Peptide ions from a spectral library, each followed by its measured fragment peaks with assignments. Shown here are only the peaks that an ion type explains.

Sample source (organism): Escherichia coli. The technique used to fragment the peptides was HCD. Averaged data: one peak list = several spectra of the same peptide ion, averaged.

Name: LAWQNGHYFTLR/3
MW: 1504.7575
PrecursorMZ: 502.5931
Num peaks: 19
110.072 39 H immonium
120.081 29 F immonium
136.076 100 Y immonium
157.133 26 a2
159.092 45 W immonium
175.119 30 y1
185.128 14 b2
389.249 6 y3
418.723 10 y6 2+
504.257 5 y8 2+
536.321 12 y4
559.773 21 y9-NH3 2+
652.813 10 y10-NH3 2+
699.383 18 y5
836.435 8 y6
893.466 8 y7
1007.502 19 y8
1008.522 8 y8 13C
1135.558 7 y9
Estimated confidence: very high